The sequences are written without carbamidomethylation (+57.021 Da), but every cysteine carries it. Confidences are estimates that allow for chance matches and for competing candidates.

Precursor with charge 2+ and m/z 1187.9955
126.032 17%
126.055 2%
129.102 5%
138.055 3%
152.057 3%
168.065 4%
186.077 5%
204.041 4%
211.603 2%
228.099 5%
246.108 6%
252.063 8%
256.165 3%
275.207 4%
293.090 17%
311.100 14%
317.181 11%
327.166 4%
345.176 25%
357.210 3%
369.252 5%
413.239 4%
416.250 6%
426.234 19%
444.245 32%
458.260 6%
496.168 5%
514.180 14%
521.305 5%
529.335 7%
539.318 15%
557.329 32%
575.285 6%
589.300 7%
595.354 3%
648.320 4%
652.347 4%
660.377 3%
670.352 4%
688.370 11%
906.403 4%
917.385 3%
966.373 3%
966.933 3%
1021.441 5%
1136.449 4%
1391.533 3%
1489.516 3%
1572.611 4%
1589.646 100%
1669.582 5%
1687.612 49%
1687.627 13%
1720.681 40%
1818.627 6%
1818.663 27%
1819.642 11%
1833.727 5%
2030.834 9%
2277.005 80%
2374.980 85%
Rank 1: STGVVIMPTGES(+79.97)DDEEDEEKK
How sure: 0.98
Alternatives: none found
Modified residues: phosphorylation on S12 | Molecular formula: C93H152N23O45PS | Calculated mass: 2373.9771 Da | Matched intensity: 64% | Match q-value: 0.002 | Organism: Exaiptasia diaphana
Interpreted peaks:
y1-H2O 129.102
b3-H2O 228.099
b3 246.108
internal GVV 256.165
y2 275.207
a4 317.181
b4-H2O 327.166
b4 345.176
internal TGVV 357.210
internal GVVI 369.252
a5 416.250
b5-H2O 426.234
b5 444.245
a6 529.335
b6-H2O 539.318
b6 557.329
y5 648.320
a7 660.377
b7-H2O 670.352
b7 688.370
y7 906.403
y16-H3PO4 2+ 917.385
y16 2+ 966.373
y17-H3PO4 2+ 966.933
y8 1021.441
y9 1136.449
y12-H3PO4 1391.533
y12 1489.516
y14-H3PO4 1589.646
y14 1687.627
y15-H3PO4 1720.681
y15 1818.663
y17 2030.834
p 2374.980

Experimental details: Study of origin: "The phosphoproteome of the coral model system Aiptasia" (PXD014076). Organism(s): Exaiptasia diaphana. Experimental condition: material: whole anemones; extract: TiO2 phosphopeptide enrichment after high pH fractionation. Proteins were subjected to digestion with trypsin. Charge deconvolution was applied to those fragments whose charge was readable.